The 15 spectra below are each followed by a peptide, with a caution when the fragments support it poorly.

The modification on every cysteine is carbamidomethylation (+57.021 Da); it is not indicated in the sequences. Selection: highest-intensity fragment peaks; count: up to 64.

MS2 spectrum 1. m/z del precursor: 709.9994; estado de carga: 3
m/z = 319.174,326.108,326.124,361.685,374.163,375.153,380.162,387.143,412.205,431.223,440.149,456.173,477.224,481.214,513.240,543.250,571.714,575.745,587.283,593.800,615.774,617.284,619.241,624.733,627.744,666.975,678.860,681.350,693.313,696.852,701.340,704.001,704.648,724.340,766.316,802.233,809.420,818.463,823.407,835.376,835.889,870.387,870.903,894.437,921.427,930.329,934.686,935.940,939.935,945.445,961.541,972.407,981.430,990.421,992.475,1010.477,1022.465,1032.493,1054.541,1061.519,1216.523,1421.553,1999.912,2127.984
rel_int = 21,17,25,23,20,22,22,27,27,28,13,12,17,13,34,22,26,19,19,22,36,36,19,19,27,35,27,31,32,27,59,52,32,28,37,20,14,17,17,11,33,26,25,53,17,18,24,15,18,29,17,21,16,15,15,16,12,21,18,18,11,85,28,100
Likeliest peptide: EIESCKNELMAVHSEHSK
Posterior probability: 0.90
Modified residues: only the fixed ones; Elemental formula: C87H142N26O32S2; Mass error: +1.8 ppm; Bond coverage: 8 of 17
Peak identities:
m/z 374.163: b6(2+)
m/z 412.205: y7(2+)
m/z 513.240: y9(2+)
m/z 543.250: b9-18(2+)
m/z 587.283: y5
m/z 619.241: b5
m/z 704.001: precursor-18(3+)
m/z 724.340: y6
m/z 823.407: y7
m/z 870.387: b15-18(2+)
m/z 894.437: y8
m/z 972.407: b8-18
m/z 990.421: b8
m/z 1216.523: b10-18
m/z 2127.984: precursor

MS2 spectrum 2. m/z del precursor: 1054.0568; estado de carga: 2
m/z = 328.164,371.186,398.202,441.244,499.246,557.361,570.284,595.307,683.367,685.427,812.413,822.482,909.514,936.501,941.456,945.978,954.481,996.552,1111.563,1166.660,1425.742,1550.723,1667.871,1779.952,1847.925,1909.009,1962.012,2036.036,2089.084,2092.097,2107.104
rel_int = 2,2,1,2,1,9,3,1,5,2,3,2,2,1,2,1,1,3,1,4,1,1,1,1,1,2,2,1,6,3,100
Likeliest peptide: AQQLELEEGLSSHQPSLIK
Posterior probability: 0.99
Modified residues: none; Elemental formula: C91H151N25O32; Mass error: +1.6 ppm; Bond coverage: 13 of 18
Peak identities:
m/z 328.164: b3
m/z 441.244: b4
m/z 499.246: internal-QQLE
m/z 557.361: y5
m/z 570.284: b5
m/z 683.367: b6
m/z 685.427: y6
m/z 812.413: b7
m/z 822.482: y7
m/z 909.514: y8
m/z 941.456: b8
m/z 945.978: y17-17(2+)
m/z 996.552: y9
m/z 1111.563: b10
m/z 1166.660: y11
m/z 1550.723: b14
m/z 1779.952: y16
m/z 1847.925: b17
m/z 2036.036: y18
m/z 2107.104: precursor

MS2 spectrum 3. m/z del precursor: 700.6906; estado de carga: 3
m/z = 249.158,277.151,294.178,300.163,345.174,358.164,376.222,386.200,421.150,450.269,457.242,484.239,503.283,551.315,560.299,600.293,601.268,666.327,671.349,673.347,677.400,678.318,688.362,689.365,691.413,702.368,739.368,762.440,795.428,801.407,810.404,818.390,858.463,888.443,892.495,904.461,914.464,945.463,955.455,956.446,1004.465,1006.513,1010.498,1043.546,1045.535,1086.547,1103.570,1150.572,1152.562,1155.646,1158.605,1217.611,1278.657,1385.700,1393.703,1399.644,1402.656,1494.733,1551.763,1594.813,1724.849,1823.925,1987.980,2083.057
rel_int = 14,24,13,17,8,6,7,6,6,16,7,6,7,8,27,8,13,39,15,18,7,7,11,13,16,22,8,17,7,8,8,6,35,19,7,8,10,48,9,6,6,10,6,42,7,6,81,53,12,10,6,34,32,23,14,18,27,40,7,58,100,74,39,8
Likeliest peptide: IYVMVTDKPVCKPCYVK
Posterior probability: 0.90
Modified residues: only the fixed ones; Elemental formula: C95H154N22O25S3; Mass error: -5.6 ppm; Bond coverage: 7 of 16
Peak identities:
m/z 249.158: a2
m/z 277.151: b2
m/z 345.174: internal-TDK
m/z 376.222: b3
m/z 421.150: internal-PCY
m/z 666.327: y5
m/z 689.365: b6-18
m/z 739.368: y12-17(2+)
m/z 1150.572: y9
m/z 1278.657: y10
m/z 1393.703: y11
m/z 1494.733: y12
m/z 1724.849: y14
m/z 1823.925: y15

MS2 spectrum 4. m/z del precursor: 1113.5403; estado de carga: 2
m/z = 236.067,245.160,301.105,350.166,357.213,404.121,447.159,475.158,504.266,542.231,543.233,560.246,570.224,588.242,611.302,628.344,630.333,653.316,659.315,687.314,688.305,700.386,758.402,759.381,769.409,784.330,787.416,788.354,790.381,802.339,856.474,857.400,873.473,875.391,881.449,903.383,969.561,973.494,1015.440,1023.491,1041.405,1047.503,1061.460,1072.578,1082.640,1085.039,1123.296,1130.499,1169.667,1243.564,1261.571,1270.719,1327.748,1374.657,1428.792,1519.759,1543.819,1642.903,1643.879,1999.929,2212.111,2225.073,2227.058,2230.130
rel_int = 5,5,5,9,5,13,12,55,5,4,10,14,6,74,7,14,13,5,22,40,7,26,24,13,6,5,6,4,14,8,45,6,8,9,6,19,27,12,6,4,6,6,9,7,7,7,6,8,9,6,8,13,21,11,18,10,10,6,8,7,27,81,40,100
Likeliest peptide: AAGPEPEMEELVTIEPVCVR
Posterior probability: 0.90
Modified residues: only the fixed ones; Elemental formula: C95H156N24O33S2; Mass error: -2.1 ppm; Bond coverage: 5 of 19
Peak identities:
m/z 630.333: y5
m/z 759.381: y6
m/z 973.494: y8
m/z 1041.405: b10
m/z 1072.578: y9

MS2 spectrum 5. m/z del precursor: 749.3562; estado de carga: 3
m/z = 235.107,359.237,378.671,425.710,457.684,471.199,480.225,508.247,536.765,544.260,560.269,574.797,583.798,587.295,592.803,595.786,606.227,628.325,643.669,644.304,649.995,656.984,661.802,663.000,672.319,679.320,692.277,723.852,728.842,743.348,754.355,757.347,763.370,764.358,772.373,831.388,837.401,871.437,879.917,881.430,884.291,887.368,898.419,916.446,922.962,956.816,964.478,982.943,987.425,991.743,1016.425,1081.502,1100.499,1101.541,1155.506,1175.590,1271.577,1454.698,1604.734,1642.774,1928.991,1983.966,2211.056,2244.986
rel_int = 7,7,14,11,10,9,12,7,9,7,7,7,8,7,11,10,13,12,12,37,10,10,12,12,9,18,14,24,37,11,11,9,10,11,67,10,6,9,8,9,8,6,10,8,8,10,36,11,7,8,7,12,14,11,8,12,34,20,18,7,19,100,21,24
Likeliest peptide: DFGPASQHFLSTSVQGPWER
Posterior probability: 0.90
Modified residues: none; Elemental formula: C101H144N28O31; Mass error: -3.8 ppm; Bond coverage: 8 of 19
Peak identities:
m/z 235.107: a2
m/z 587.295: y4
m/z 644.304: y5
m/z 679.320: b13-18(2+)
m/z 728.842: b14-18(2+)
m/z 743.348: precursor-18(3+)
m/z 754.355: y6-18
m/z 763.370: y13-18(2+)
m/z 772.373: y6
m/z 871.437: y7
m/z 879.917: y15(2+)
m/z 987.425: b9
m/z 1100.499: b10
m/z 1271.577: b12-17
m/z 1642.774: b16-17
m/z 1983.966: y18

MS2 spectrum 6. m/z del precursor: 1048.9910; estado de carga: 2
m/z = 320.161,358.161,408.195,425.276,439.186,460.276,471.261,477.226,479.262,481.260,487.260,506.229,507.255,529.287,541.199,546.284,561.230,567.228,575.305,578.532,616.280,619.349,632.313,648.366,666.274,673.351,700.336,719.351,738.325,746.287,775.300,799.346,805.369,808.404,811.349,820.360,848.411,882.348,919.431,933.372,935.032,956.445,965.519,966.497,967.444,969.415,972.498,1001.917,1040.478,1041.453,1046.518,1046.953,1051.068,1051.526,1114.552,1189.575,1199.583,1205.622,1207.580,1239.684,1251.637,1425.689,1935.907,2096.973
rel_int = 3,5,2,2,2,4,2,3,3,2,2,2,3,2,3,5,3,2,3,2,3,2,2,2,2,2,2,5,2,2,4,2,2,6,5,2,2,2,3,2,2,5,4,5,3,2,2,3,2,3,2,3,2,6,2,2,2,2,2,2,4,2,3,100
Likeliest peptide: YPVFCSGTGYVFSGDLAEK
Posterior probability: 0.90
Modified residues: only the fixed ones; Elemental formula: C96H137N21O30S; Mass error: +5.4 ppm; Bond coverage: 8 of 18
Peak identities:
m/z 460.276: y4
m/z 479.262: a4
m/z 507.255: b4
m/z 575.305: y5
m/z 632.313: y6
m/z 719.351: y7
m/z 811.349: b7
m/z 848.411: y8-18
m/z 967.444: y18(2+)
m/z 969.415: b9
m/z 1040.478: precursor-17(2+)

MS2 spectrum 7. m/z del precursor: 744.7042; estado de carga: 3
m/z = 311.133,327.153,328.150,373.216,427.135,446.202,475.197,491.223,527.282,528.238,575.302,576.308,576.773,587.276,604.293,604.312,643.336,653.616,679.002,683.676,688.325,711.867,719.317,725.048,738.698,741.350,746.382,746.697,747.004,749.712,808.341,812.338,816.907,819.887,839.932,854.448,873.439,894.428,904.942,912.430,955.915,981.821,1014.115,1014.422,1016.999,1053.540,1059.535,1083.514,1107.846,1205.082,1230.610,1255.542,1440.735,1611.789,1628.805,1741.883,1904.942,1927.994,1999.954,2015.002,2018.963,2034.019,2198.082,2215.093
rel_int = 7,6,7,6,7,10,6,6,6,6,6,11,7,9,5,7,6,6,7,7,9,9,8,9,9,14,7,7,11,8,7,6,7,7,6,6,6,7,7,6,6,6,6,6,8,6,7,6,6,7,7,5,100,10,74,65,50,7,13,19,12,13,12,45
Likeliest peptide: QAQYLGMPINGPFKPDHYR
Posterior probability: 0.90
Modified residues: none; Elemental formula: C102H150N28O27S; Mass error: -1.7 ppm; Bond coverage: 7 of 18
Peak identities:
m/z 311.133: b3-17
m/z 491.223: b4
m/z 576.308: a5
m/z 587.276: b5-17
m/z 604.312: b5
m/z 711.867: y12-18(2+)
m/z 738.698: precursor-18(3+)
m/z 1016.999: y17(2+)
m/z 1059.535: y8
m/z 1230.610: y10
m/z 1440.735: y12
m/z 1628.805: y14
m/z 1741.883: y15
m/z 1904.942: y16
m/z 2015.002: y17-18

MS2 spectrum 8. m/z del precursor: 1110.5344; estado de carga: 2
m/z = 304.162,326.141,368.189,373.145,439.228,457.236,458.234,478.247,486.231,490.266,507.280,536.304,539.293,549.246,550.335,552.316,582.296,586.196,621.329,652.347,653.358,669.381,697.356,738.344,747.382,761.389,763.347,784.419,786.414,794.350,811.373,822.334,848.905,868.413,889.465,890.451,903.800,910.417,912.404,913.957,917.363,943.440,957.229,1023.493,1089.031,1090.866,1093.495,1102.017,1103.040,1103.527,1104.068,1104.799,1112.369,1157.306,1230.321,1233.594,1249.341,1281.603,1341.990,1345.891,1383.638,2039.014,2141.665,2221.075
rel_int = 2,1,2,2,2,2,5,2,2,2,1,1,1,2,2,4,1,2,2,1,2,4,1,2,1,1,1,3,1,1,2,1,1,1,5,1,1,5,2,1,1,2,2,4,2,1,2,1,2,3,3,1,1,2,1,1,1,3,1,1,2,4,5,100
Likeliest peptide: [Gln->pyro-Glu]-QNFLLFDMTTHPVTNTTEK
Posterior probability: 0.90
Modified residues: cyclisation to pyroglutamate on the N-terminus; Elemental formula: C99H150N24O32S; Mass error: -1.2 ppm; Bond coverage: 5 of 18
Peak identities:
m/z 373.145: b3
m/z 458.234: a4
m/z 478.247: y4
m/z 486.231: b4
m/z 811.373: y14(2+)
m/z 1093.495: b9
m/z 1102.017: precursor-17(2+)

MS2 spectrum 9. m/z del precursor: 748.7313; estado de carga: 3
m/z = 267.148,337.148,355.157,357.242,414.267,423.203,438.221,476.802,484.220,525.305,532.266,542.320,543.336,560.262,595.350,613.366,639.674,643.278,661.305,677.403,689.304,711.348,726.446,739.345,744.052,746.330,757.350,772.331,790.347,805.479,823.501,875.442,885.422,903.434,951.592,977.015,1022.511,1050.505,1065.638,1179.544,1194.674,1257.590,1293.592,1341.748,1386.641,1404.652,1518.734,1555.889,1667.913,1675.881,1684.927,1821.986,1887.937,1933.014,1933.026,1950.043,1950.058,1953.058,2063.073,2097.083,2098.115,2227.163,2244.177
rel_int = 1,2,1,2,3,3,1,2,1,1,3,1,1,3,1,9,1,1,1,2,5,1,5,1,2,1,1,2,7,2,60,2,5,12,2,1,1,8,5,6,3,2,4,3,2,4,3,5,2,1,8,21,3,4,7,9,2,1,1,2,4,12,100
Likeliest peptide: FFQHETLFENKPLAQGPLK
Posterior probability: 0.99
Modified residues: none; Elemental formula: C106H158N26O28; Mass error: -0.8 ppm; Bond coverage: 15 of 18
Peak identities:
m/z 267.148: a2
m/z 414.267: y4
m/z 423.203: b3
m/z 525.305: y5-17
m/z 532.266: a4
m/z 560.262: b4
m/z 613.366: y6
m/z 661.305: a5
m/z 689.304: b5
m/z 711.348: b11(2+)
m/z 726.446: y7
m/z 772.331: b6-18
m/z 790.347: b6
m/z 823.501: y8
m/z 875.442: a7
m/z 885.422: b7-18
m/z 903.434: b7
m/z 951.592: y9
m/z 1022.511: a8
m/z 1050.505: b8
m/z 1065.638: y10
m/z 1179.544: b9
m/z 1194.674: y11
m/z 1293.592: b10
m/z 1341.748: y12
m/z 1404.652: b11-17
m/z 1518.734: b12
m/z 1555.889: y14
m/z 1667.913: y15-17
m/z 1684.927: y15
m/z 1821.986: y16
m/z 1887.937: b16
m/z 1933.014: y17-17
m/z 1950.043: y17
m/z 2097.083: y18
m/z 2244.177: precursor

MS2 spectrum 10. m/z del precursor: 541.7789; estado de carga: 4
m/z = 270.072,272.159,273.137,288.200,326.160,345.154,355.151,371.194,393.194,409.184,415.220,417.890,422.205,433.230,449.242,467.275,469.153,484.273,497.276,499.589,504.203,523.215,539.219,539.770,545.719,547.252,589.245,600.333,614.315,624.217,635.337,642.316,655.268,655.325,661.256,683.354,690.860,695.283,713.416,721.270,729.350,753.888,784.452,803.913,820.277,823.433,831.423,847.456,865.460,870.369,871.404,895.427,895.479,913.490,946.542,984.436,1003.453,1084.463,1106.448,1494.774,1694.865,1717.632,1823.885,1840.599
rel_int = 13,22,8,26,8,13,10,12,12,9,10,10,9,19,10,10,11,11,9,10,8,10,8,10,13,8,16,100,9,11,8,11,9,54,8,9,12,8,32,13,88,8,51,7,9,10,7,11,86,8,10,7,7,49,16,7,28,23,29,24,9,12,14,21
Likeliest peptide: INLEAEPQEFKPIGTAHNR
Posterior probability: 0.90
Modified residues: none; Elemental formula: C95H150N28O30; Mass error: -9.6 ppm; Bond coverage: 7 of 18
Peak identities:
m/z 272.159: internal-IGT
m/z 433.230: y8(2+)
m/z 497.276: y9(2+)
m/z 635.337: y11(2+)
m/z 655.325: y6
m/z 690.860: y12-17(2+)
m/z 803.913: y14-17(2+)
m/z 847.456: y8-18
m/z 865.460: y8
m/z 1494.774: y13
m/z 1694.865: y15
m/z 1823.885: y16

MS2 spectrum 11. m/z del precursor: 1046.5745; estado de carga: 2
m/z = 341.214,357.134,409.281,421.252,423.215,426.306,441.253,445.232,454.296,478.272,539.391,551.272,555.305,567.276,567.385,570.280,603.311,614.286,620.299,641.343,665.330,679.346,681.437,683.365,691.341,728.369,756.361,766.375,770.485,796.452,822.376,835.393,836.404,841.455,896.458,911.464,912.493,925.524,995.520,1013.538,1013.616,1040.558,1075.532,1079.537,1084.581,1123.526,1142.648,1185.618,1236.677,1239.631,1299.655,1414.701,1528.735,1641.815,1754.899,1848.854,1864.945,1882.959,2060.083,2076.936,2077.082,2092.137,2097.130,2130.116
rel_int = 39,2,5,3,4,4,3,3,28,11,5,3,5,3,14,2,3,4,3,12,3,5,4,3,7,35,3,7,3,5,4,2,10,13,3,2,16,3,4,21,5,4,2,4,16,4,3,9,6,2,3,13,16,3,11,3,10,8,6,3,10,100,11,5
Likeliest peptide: DKPVYYALEGSVAIAGAVIR
Posterior probability: 0.90
Modified residues: none; Elemental formula: C96H154N24O28; Mass error: -1.0 ppm; Bond coverage: 5 of 19
Peak identities:
m/z 603.311: b5
m/z 766.375: b6
m/z 770.485: y8
m/z 1079.537: b9
m/z 1142.648: y12
m/z 2092.137: precursor

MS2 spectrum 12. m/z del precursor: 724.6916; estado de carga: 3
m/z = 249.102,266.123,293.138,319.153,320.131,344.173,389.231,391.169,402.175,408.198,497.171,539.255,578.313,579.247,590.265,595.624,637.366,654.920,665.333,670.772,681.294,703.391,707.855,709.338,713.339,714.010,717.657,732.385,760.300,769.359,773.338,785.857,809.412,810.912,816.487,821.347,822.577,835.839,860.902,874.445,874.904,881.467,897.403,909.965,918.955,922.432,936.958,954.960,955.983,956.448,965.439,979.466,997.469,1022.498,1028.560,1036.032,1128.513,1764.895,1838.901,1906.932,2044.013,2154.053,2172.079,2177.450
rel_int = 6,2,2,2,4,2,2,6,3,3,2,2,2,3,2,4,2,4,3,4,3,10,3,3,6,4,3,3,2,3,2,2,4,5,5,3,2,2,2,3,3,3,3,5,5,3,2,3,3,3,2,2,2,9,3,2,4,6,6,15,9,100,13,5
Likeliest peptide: QHAAFGMFQSHNINVTLEK
Posterior probability: 0.90
Modified residues: none; Elemental formula: C96H146N28O28S; Mass error: -2.4 ppm; Bond coverage: 6 of 18
Peak identities:
m/z 249.102: b2-17
m/z 266.123: b2
m/z 319.153: b3-18
m/z 320.131: b3-17
m/z 391.169: b4-17
m/z 408.198: b4
m/z 703.391: y6
m/z 809.412: y14(2+)
m/z 816.487: y7
m/z 874.445: y15-17(2+)
m/z 1022.498: y18(2+)
m/z 1764.895: y15
m/z 1906.932: y17
m/z 2044.013: y18

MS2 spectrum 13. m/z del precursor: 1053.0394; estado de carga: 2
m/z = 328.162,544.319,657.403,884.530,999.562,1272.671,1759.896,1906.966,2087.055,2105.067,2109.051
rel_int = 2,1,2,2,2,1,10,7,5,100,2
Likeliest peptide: PTFPTTTSSWDNLLNALAR
Posterior probability: 0.90
Modified residues: none; Elemental formula: C94H145N25O30; Mass error: +2.5 ppm; Bond coverage: 7 of 18
Peak identities:
m/z 328.162: b3-18
m/z 544.319: y5
m/z 657.403: y6
m/z 884.530: y8
m/z 999.562: y9
m/z 1272.671: y11
m/z 1759.896: y16
m/z 1906.966: y17
m/z 2105.067: precursor

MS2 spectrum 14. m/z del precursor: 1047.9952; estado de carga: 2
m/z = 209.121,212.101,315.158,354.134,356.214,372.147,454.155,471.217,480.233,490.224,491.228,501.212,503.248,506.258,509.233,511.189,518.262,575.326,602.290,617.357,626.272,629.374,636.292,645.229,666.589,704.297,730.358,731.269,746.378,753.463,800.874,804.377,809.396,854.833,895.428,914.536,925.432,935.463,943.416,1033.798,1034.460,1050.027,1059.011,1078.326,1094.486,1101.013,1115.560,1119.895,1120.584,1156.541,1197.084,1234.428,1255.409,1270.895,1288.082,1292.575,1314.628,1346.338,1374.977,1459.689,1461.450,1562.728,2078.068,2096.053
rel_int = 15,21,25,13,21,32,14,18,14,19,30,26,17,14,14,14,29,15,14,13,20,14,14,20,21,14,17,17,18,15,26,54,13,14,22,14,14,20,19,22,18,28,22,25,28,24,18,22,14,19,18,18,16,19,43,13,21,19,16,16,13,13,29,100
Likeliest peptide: SSQSVFPALSGDFFTYADR
Posterior probability: 0.60
Not ruled out: something unlisted (prob. 0.40)
Peak identities:
m/z 372.147: b4-18
m/z 471.217: b5-18
m/z 636.292: b6
m/z 730.358: y13(2+)
m/z 804.377: b8
m/z 1034.460: y8
m/z 1459.689: y13

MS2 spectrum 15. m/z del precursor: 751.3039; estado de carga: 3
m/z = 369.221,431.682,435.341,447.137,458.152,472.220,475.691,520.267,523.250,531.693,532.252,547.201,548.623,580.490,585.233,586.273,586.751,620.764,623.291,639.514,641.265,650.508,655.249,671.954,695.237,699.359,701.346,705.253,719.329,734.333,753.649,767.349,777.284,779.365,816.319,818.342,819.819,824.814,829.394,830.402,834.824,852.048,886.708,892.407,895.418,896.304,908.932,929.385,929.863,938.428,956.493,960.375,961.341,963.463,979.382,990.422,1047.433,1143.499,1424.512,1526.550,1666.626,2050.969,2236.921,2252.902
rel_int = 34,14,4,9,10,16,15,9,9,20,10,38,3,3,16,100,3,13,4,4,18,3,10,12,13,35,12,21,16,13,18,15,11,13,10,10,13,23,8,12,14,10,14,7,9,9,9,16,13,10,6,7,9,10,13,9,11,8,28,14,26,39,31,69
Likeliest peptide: CDGTRDCLDDTDEIGCPPR
Posterior probability: 0.90
Modified residues: only the fixed ones; Elemental formula: C86H138N28O37S3; Mass error: -1.8 ppm; Bond coverage: 7 of 18
Peak identities:
m/z 369.221: y3
m/z 447.137: internal-DDTD
m/z 472.220: y8(2+)
m/z 547.201: b9(2+)
m/z 586.273: y5
m/z 655.249: b11(2+)
m/z 699.359: y6
m/z 705.253: b6
m/z 777.284: b13(2+)
m/z 824.814: b14-18(2+)
m/z 960.375: b8-18
m/z 961.341: b8-17
m/z 1424.512: b12
m/z 1666.626: b14

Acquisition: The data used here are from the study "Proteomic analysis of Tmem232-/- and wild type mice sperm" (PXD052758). In terms of species, the sample is from Mus musculus. Proteins were proteolysed with trypsin. Mass spectrometer used: timsTOF Pro. Where isotope peaks gave a fragment's charge, it was converted to its singly charged m/z.